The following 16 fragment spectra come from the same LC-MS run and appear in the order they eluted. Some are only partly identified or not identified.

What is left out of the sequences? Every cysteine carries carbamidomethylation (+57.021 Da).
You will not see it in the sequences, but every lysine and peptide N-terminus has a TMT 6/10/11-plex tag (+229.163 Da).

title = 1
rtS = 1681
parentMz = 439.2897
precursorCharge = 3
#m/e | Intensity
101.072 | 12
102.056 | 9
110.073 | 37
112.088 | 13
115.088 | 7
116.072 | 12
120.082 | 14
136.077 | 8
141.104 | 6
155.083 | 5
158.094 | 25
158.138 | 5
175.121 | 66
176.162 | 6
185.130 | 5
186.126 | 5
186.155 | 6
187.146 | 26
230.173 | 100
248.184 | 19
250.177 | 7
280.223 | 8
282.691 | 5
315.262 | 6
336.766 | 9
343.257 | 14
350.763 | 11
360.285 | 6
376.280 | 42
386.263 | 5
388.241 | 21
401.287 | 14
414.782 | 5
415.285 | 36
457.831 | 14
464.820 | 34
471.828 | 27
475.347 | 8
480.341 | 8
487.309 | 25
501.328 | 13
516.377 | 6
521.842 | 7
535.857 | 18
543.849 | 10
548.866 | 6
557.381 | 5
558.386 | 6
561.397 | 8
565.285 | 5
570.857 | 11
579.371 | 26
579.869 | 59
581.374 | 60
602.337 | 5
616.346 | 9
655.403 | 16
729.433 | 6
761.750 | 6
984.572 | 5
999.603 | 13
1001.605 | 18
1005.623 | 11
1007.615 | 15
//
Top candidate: IKELQAR
Posterior probability: 0.40
Could also be: LKELQAR 0.40; something else 0.20
Identified fragments (best match):
* 230.17 = intact tag
* 175.12 = y1
* 415.29 = b3^2
* 471.83 = b4^2
* 487.31 = y6^2
* 158.09 = y1-NH3
* 535.86 = b5^2
* 343.26 = b1
* 112.09 = imm R-NH3
* 101.07 = imm Q
* 350.76 = b2^2
* 616.35 = y5
* 102.06 = imm E
* 315.26 = a1

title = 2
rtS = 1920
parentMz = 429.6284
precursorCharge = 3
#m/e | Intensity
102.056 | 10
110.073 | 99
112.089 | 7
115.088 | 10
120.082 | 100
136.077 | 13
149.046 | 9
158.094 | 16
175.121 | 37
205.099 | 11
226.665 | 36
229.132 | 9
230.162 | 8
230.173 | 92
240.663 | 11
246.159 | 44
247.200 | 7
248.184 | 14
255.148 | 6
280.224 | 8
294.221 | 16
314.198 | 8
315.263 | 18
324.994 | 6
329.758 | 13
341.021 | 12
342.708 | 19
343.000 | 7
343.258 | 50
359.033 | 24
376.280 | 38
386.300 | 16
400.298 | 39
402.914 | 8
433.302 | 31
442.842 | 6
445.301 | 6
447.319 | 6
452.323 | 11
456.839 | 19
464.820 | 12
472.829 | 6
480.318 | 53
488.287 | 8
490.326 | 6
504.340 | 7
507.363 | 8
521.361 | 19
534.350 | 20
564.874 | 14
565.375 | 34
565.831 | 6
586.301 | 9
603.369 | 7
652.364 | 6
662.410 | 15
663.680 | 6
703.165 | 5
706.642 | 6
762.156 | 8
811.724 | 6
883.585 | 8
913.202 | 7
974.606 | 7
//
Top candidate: KVLLEAR
Posterior probability: 0.75
Could also be: something else 0.25
Identified fragments:
* 230.17 = intact tag
* 246.16 = y2
* 400.30 = b3^2
* 175.12 = y1
* 521.36 = b5^2
* 456.84 = b4^2
* 294.22 = b1^2
* 158.09 = y1-NH3
* 102.06 = imm E
* 229.13 = y2-NH3
* 488.29 = y4
* 112.09 = imm R-NH3

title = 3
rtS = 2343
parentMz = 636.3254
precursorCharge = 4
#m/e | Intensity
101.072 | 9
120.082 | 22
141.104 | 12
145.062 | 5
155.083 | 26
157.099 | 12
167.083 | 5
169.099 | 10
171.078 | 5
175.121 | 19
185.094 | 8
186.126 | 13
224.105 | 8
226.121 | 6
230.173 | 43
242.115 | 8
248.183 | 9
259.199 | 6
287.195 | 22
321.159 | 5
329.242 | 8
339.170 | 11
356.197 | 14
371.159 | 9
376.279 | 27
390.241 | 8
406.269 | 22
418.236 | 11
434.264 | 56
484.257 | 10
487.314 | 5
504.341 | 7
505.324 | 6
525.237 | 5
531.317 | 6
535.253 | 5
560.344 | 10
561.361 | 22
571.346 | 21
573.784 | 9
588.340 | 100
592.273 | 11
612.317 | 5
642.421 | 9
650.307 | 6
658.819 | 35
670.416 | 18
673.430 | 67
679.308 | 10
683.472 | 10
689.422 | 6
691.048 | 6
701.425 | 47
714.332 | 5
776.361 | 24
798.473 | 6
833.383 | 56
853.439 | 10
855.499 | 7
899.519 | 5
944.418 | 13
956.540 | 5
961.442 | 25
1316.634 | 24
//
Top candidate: no reliable match

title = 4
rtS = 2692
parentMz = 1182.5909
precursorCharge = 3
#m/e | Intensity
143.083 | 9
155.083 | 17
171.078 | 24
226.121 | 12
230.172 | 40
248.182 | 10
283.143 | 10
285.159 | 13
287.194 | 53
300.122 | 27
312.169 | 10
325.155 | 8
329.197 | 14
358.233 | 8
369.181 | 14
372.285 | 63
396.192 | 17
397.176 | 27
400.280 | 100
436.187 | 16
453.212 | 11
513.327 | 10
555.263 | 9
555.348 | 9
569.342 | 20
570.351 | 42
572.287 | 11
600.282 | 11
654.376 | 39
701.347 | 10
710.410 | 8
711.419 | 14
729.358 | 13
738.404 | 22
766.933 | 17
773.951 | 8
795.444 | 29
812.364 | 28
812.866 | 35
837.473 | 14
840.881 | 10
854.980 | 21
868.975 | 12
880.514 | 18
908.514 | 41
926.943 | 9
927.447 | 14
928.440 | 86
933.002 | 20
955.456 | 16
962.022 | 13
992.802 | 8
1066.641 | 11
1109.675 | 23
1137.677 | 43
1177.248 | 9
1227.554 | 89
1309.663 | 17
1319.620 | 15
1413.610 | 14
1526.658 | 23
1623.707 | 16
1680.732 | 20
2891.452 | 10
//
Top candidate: unknown

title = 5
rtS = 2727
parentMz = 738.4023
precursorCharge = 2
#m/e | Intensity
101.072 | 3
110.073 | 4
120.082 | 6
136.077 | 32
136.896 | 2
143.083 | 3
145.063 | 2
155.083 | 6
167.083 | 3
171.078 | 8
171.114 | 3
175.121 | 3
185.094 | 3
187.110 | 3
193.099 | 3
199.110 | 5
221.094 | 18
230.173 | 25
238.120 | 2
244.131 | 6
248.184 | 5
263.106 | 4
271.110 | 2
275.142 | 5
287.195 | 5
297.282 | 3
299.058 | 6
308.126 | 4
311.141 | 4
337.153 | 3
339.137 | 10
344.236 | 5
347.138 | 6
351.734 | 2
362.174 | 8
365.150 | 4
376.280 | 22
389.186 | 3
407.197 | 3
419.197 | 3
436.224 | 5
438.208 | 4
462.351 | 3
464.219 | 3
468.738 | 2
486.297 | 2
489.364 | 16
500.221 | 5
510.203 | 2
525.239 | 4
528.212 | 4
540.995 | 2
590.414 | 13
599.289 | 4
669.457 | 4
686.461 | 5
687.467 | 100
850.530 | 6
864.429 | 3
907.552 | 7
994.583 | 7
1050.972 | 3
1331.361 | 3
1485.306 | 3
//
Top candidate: none found

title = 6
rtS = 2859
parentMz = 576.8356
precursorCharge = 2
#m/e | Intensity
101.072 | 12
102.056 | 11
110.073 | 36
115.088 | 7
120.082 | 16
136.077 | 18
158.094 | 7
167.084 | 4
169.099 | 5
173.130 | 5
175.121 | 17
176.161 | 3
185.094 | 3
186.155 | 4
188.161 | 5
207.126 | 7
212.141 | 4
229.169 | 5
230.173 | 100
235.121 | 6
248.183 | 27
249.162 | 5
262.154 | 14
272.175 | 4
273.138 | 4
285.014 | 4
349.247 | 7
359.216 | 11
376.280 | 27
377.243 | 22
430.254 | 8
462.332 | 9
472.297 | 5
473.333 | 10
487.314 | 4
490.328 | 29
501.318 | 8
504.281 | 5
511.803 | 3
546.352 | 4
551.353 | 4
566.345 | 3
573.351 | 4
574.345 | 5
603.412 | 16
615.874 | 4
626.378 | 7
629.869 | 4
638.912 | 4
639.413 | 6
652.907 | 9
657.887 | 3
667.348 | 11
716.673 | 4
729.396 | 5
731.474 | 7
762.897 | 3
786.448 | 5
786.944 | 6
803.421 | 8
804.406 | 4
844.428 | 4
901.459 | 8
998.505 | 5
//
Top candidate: none found

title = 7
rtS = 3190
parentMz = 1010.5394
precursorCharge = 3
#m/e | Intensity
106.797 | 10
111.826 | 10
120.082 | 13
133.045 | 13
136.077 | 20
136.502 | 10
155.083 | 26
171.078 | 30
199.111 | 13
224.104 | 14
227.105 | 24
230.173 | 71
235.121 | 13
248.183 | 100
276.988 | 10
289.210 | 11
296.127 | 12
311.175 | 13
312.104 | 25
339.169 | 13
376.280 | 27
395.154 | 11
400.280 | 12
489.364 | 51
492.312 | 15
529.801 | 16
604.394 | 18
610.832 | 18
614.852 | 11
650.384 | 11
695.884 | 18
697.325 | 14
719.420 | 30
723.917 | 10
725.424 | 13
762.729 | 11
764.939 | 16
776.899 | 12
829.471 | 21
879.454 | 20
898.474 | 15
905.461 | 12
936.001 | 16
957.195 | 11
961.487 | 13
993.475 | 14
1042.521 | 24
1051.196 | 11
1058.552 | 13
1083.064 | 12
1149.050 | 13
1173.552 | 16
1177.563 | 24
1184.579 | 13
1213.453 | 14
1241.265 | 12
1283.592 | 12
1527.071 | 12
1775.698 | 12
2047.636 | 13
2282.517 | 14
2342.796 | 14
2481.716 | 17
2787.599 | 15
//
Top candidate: unidentified

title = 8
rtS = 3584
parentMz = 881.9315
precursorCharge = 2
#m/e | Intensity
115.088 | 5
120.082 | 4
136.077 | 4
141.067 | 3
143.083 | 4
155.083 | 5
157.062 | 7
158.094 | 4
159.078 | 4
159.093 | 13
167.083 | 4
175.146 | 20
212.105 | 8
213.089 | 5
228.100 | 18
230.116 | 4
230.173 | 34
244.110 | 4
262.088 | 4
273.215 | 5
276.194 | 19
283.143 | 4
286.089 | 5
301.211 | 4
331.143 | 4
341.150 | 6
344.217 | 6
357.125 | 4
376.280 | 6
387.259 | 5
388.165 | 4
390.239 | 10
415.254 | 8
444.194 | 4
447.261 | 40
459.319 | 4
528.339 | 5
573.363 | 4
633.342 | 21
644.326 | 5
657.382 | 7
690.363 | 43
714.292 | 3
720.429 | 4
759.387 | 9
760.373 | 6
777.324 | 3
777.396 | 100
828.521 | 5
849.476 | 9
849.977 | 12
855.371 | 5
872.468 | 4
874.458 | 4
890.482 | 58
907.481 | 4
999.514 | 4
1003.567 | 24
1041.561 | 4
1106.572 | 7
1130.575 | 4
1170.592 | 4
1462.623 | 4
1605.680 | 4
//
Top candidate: no reliable match

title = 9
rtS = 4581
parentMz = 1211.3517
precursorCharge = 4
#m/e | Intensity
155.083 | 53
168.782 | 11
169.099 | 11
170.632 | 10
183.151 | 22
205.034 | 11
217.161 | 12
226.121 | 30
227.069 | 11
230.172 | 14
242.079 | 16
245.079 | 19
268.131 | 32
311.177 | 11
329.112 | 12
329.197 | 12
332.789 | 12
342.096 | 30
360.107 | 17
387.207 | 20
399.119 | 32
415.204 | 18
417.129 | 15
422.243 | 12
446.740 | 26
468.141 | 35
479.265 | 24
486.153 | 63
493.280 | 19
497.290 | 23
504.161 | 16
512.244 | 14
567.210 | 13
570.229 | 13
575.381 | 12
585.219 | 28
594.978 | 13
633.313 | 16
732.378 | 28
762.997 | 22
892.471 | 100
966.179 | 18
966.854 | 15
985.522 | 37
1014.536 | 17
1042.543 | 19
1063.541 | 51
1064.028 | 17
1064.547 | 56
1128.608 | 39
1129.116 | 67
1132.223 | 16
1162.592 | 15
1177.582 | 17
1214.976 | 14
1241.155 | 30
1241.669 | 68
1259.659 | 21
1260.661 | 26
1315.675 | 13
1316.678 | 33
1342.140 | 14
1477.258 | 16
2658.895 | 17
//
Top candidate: unassigned

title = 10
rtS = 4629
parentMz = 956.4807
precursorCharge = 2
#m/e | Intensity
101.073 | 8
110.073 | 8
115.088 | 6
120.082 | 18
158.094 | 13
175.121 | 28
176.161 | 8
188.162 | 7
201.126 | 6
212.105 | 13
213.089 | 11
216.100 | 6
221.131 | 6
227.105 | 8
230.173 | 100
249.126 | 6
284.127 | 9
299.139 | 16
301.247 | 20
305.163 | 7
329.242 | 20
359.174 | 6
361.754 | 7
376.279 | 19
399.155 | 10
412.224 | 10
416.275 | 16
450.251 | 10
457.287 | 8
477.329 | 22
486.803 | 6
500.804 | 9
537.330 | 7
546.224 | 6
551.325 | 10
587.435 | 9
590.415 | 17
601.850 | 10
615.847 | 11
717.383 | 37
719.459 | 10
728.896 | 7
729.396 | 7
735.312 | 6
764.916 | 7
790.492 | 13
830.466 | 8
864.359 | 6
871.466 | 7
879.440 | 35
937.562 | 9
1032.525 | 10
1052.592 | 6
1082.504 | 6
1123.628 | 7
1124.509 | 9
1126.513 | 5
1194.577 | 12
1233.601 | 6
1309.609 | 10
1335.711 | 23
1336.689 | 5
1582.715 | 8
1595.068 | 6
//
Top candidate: unknown

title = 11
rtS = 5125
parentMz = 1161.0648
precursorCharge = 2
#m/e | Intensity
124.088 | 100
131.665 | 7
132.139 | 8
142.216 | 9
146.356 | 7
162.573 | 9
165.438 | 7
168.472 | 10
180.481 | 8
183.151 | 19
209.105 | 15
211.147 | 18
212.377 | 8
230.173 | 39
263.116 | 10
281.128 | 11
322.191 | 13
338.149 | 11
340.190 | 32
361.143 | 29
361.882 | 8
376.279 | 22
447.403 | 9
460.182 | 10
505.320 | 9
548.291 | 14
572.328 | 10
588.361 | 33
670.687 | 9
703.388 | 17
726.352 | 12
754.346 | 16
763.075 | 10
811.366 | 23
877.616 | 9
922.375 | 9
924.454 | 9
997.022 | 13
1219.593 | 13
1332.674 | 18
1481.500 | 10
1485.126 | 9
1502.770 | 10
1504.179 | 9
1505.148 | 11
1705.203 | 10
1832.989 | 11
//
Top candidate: not identified

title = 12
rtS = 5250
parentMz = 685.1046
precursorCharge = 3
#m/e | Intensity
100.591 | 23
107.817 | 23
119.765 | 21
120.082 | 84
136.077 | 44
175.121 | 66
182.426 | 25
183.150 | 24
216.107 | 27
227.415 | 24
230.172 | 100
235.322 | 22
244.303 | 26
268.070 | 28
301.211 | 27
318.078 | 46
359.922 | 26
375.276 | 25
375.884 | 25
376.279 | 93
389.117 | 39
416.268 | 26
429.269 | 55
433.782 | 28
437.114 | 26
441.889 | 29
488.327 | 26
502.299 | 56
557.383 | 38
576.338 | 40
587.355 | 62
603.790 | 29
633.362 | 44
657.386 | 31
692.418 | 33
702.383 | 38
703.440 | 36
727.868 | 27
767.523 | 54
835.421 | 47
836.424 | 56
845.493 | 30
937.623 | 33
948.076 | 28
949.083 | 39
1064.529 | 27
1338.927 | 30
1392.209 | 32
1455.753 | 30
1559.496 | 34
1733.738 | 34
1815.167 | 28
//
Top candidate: SKAEELGLPILGVLR
Posterior probability: 0.90
Precursor error: +10.1 ppm
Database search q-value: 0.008
Order not shown by the fragments: S1-E5, L11-L14
Identified fragments:
* 230.17 = intact tag
* 175.12 = y1
* 587.36 = b7^2
* 502.30 = b5^2
* 429.27 = b4-NH3^2
* 767.52 = y7
* 557.38 = y5
* 692.42 = b9^2
* 937.62 = y9

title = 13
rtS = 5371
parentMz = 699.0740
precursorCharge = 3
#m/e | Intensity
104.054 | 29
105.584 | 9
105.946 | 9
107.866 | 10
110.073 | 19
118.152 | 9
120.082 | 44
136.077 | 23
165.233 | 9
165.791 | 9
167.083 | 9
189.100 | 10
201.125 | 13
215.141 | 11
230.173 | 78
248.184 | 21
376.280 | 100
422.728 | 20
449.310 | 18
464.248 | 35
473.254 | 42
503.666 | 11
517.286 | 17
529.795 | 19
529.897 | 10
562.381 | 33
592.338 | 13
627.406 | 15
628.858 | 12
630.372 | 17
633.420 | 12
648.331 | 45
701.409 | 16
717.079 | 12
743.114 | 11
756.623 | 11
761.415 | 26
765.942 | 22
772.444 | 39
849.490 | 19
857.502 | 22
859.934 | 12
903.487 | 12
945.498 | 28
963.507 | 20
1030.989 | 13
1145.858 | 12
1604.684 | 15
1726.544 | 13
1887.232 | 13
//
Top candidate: ASEMITTLAVESASVK
Posterior probability: 0.85
Could also be: something else 0.15
Precursor error: +16.9 ppm
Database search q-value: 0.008
Source protein: A-kinase anchor protein 12 (Akap12, Q9WTQ5)
Order not shown by the fragments: A1-E3, L8-V10, E11-S12, S14-V15
Identified fragments:
* 376.28 = y1
* 230.17 = intact tag
* 648.33 = b4
* 562.38 = y3
* 104.05 = imm M
* 945.50 = b7-H2O
* 761.42 = b5
* 963.51 = b7
* 849.49 = y6
* 517.29 = b3
* 633.42 = y4

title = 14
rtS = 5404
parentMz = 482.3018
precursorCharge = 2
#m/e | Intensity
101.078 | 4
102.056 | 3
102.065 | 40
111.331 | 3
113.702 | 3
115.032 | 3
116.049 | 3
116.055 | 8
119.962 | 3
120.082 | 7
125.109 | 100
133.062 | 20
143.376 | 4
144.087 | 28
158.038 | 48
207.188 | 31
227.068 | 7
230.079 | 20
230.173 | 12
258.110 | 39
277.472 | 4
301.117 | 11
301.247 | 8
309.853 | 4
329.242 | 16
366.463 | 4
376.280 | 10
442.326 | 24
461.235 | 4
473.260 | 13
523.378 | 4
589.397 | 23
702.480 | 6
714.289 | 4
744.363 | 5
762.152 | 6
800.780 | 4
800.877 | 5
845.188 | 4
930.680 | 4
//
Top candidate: unknown

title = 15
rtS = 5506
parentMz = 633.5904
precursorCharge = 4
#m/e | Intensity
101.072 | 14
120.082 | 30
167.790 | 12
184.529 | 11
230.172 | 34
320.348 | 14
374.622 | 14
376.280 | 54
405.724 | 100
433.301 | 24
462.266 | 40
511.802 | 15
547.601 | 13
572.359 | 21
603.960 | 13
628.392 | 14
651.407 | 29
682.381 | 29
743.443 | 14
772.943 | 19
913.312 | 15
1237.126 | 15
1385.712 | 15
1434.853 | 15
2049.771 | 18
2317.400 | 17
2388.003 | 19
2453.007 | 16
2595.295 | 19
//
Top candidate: none found

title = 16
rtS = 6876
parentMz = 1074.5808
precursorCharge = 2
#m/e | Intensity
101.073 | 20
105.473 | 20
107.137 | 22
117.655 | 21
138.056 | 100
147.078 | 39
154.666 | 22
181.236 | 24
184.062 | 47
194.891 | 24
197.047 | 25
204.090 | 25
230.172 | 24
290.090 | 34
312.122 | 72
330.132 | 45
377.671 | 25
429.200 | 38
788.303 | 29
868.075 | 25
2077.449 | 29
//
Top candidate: unidentified

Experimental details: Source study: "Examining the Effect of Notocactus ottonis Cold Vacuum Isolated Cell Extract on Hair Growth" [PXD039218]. Skin proteins extracted, FASP trypsin digestion, TMT 10-plex labelling, basic pH reversed-phase stage-tip fractionation into 12 fractions, LC-MS/MS on Q Exactive. Recorded for this sample: organism: Mus musculus; material: skin; treatment: vehicle (propylene glycol, ethanol, water); time: 1 week; fraction: 4. The sample was digested using trypsin. Peptides were fragmented with HCD and the spectra were recorded on Q Exactive.